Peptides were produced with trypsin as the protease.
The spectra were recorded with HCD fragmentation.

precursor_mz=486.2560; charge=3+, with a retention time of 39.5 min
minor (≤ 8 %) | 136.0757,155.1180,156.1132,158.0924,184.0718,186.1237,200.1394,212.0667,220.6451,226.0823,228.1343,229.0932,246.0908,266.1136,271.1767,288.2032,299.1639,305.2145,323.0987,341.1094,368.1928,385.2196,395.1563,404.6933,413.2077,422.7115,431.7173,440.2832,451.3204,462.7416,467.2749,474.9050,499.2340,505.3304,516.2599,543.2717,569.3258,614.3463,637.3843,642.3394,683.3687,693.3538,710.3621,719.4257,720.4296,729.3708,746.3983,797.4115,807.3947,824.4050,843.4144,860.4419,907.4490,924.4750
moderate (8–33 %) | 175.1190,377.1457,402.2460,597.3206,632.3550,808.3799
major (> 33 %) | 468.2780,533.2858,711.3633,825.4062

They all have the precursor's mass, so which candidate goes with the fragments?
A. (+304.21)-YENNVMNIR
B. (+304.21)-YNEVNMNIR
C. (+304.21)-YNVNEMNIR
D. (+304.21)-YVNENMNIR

Answer: A, (+304.21)-YENNVMNIR. Ion matches (b and y): 12 for A, 8 for B, 6 for C and 6 for D.

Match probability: 99%
Fragment matches: 533.2858 y4, 468.2780 b1, 825.4062 b4, 711.3633 b3, 402.2460 y3, 597.3206 b2, 632.3550 y5, 808.3799 b4-NH3, 175.1190 y1, 246.0908 internal MN, 746.3983 y6, 797.4115 a4, 440.2832 a1, 305.2145 tag ion, 288.2032 y2, 385.2196 y3-NH3, 271.1767 y2-NH3, 136.0757 imm. Y, 729.3708 y6-NH3, 516.2599 y4-NH3, 843.4144 y7-NH3, 200.1394 internal NI-CO, 569.3258 a2, 683.3687 a3, 158.0924 y1-NH3, 229.0932 internal NN, 693.3538 b3-H2O, 907.4490 b5-NH3, 807.3947 b4-H2O, 228.1343 internal NI, 860.4419 y7, 924.4750 b5